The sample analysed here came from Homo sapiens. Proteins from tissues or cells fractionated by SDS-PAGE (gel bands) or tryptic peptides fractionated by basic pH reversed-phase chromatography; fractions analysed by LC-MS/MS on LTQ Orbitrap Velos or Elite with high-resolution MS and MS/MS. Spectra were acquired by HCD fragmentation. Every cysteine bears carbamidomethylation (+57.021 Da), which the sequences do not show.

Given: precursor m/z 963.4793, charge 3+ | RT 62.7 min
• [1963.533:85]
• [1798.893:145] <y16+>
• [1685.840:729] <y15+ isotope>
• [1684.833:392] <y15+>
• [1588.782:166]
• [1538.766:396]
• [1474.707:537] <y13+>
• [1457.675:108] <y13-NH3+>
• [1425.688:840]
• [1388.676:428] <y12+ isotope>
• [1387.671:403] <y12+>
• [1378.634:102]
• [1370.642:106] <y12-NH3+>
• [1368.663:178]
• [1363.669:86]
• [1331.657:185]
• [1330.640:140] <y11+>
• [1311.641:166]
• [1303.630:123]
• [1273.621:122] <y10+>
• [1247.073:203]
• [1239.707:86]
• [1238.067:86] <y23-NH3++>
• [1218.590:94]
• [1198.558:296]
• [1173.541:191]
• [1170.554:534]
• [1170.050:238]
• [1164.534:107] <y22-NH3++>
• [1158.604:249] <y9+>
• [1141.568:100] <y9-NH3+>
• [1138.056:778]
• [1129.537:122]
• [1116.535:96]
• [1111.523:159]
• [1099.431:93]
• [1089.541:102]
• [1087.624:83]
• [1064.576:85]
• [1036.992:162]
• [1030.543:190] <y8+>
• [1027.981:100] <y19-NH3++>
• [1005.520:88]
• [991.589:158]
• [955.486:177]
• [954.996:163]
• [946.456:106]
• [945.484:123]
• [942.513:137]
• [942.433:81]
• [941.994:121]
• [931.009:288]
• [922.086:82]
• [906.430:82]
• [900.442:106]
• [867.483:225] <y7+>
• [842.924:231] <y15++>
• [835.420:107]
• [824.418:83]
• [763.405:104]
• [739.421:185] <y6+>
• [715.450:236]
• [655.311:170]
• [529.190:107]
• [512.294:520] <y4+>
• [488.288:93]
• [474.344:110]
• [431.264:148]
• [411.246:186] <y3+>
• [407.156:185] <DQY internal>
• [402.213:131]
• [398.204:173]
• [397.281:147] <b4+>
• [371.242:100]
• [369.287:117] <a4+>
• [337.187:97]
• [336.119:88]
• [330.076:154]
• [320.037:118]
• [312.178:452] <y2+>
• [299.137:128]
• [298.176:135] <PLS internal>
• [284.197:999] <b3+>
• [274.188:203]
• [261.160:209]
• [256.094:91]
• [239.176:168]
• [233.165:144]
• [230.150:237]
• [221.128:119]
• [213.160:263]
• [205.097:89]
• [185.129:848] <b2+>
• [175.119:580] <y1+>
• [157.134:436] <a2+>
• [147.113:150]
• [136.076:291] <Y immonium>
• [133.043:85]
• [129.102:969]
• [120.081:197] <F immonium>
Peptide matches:
#1 ALVLFGTDGTDNPLSGGDQYQNITVHR, probability 99%
Elemental formula: C125H194N36O43
Theoretical neutral mass: 2887.4100 Da
Precursor error: +2.1 ppm
Explained intensity: 44%
Protein: X-ray repair cross-complementing protein 5 (XRCC5, P13010)
Position in protein: 55-81
Species: Homo sapiens
Residues whose order the peaks leave open: A1-L2, F5-D11, P13-L14, N22-I23